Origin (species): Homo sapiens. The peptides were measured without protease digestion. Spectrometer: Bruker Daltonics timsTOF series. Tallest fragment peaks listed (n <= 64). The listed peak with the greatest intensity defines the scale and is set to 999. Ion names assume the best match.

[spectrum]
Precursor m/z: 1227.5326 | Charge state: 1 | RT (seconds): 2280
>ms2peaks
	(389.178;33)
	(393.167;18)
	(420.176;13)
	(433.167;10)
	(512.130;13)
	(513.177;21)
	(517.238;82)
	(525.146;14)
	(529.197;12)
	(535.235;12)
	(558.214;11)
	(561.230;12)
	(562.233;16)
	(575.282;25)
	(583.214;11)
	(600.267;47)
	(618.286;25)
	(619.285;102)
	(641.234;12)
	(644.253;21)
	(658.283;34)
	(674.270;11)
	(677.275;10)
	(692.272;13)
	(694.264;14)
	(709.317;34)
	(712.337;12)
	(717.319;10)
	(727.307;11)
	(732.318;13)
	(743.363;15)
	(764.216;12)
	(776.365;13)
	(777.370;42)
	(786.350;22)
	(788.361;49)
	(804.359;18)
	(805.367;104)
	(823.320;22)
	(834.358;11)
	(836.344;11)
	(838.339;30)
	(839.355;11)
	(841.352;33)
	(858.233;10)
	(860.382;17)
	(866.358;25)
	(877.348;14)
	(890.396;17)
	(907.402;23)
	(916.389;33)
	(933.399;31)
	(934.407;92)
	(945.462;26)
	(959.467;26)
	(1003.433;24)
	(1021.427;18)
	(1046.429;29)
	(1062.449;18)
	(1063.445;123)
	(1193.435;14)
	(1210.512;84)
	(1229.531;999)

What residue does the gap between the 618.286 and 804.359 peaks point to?
gap=186.073; residue=tryptophan (W); residue mass=186.079

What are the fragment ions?
839.355 [y6], 389.178 [b3 +PQY], 517.238 [b4 +Q], 618.286 [b5 +T], 804.359 [b6 +W], 933.399 [b7 +E], 1062.449 [b8 +E], 600.267 [b5-H2O], 786.350 [b6-H2O], 916.389 [b7-NH3], 776.365 [a6], 1210.512 [precursor-NH3]

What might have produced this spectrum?
1. PQYQTWEEF - firm, 99%

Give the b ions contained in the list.
b3, b4, b5, b6, b7 and b8.

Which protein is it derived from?
Signal recognition particle 9 kDa protein (SRP9, P49458), residues 2 to 10.